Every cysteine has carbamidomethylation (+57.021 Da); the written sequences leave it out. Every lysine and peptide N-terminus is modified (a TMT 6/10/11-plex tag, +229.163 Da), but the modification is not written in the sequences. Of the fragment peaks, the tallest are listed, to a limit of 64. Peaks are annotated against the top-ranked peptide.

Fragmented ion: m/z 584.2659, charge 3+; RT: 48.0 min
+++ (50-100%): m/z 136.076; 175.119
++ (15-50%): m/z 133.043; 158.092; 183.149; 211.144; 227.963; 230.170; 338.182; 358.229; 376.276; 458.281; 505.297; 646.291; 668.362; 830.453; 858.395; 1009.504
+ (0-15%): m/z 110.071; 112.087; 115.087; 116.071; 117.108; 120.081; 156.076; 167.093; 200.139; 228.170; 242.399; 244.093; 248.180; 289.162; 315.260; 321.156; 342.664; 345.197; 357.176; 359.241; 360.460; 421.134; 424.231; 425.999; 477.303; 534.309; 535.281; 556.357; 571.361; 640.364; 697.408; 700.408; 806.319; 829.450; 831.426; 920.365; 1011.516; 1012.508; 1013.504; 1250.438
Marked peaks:
mz,ion
175.119,y1
289.162,y2
646.291,y6
806.319,y7
920.365,y9
358.229,b1
505.297,b2
668.362,b3
831.426,b4
158.092,y1-NH3
477.303,a2
640.364,a3
112.087,R-NH3 immonium
120.081,F immonium
133.043,C(cam) immonium
136.076,Y immonium
230.170,tag ion
Interpretation: QFYYGGCGGNENR
Confidence in the match: 99%
Theoretical neutral mass: 1749.7732 Da; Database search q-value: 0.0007; Observed mass: 1749.776 Da; Stretches of unproven order: G8-E11

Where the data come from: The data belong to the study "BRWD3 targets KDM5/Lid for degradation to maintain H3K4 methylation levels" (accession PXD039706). The sample was taken from Drosophila melanogaster. Experimental condition: material: embryos; time: 18-24 h after egg laying; extract: anti-HA immunoprecipitation; mixed conditions: BRWD3-HA IP and Oregon-R control IP, 3 replicates each. The enzyme used for digestion was trypsin. Data were collected with HCD fragmentation on Orbitrap Fusion.